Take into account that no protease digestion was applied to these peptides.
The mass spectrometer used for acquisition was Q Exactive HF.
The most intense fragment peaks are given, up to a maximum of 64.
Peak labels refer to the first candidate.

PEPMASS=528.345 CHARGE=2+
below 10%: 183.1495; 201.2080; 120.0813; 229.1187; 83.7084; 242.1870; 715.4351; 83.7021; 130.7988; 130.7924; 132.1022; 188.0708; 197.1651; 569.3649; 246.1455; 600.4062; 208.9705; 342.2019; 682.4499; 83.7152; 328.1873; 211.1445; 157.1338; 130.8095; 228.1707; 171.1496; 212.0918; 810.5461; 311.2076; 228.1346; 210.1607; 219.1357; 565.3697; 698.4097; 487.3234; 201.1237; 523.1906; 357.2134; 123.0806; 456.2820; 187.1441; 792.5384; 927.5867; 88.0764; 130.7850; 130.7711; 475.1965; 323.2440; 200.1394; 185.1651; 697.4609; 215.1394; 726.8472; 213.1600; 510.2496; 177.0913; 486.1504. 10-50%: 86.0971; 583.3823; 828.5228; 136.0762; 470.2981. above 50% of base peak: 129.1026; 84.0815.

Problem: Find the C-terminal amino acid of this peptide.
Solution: That is leucine or isoleucine (L/I).

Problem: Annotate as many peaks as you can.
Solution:
132.1022  y1 +L
246.1455  y2 +N
487.3234  y4 +KI
600.4062  y5 +L
715.4351  y6 +D
828.5228  y7 +L
927.5867  y8 +V
228.1707  b2 +KV
456.2820  b4 +LD
569.3649  b5 +L
697.4609  b6 +K
810.5461  b7 +I
228.1346  y2-H2O
229.1187  y2-NH3
342.2019  y3-NH3
470.2981  y4-NH3
583.3823  y5-NH3
698.4097  y6-NH3
210.1607  b2-H2O
211.1445  b2-NH3
323.2440  b3-H2O
792.5384  b7-H2O
328.1873  internal VLD
357.2134  internal DLK
84.0815  imm K-NH3
86.0971  imm L/I

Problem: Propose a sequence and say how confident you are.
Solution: KVLDLKINL
P(correct): 99%

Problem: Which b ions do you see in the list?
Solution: b2, b4, b5, b6 and b7.

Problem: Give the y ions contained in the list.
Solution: y1, y2, y4, y5, y6, y7 and y8.

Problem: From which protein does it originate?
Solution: Intermembrane lipid transfer protein VPS13A (VPS13A, Q96RL7), residues 643 to 651.